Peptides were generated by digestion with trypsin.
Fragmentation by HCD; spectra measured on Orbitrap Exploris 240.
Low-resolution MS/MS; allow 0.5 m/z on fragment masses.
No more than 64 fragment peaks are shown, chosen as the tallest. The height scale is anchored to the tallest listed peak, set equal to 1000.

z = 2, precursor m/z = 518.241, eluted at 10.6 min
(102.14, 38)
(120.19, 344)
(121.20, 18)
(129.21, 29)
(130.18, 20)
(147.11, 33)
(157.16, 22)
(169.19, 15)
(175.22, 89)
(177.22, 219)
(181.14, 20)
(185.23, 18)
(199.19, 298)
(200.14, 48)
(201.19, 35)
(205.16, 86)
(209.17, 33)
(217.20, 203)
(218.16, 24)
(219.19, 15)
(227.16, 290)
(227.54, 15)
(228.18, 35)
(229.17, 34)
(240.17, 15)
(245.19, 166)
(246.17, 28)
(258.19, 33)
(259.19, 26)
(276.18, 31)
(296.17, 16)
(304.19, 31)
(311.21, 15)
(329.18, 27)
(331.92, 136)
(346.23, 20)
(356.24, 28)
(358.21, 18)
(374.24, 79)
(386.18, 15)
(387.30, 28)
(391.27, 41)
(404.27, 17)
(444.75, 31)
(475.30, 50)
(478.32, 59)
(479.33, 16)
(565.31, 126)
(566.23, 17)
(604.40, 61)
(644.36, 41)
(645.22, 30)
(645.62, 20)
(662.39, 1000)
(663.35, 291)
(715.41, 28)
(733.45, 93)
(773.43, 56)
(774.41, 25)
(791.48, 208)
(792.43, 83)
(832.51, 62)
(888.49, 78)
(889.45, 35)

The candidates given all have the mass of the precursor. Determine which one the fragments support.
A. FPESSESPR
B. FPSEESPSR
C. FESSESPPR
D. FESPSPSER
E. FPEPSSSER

E, FPEPSSSER. Looking at matched b and y ions, we get 8 for A, 7 for B, 4 for C, 6 for D and 13 for E.

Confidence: 0.99
Labelled peaks:
662.39,y6
663.35,y6+i
227.16,b2-H2O
791.48,y7
217.20,a2
245.19,b2
331.92,y6^2
565.31,y5
175.22,y1
792.43,y7+i
888.49,y8
478.32,y4
773.43,y7-H2O
391.27,y3
644.36,y6-H2O
889.45,y8+i
304.19,y2
444.75,y8^2
356.24,b3-H2O
157.16,y1-H2O
346.23,a3
566.23,y5+i
479.33,y4+i